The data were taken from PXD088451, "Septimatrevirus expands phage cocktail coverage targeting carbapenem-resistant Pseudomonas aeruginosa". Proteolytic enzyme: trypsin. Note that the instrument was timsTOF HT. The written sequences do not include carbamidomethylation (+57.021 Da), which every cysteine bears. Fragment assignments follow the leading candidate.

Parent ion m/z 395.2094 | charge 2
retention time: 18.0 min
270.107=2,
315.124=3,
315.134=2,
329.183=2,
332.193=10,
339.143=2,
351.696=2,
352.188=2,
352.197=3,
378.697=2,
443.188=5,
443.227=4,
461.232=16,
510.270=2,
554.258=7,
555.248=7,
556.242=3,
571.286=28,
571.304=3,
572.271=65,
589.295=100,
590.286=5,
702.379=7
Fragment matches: 329.183 b3; 332.193 y3; 351.696 y6 2+; 443.188 internal-QEGQ; 443.227 y4-H2O; 461.232 y4; 571.286 y5-H2O; 572.271 y5-NH3; 589.295 y5; 702.379 y6
Best match: SLQEGQK - probable, 95%
Modifications: none; Chemical formula: C32H56N10O13; Cleavages seen: 4 of 6; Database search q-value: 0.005; Observed mass: 788.404 Da; Order not fixed by the main ion series: G5-K7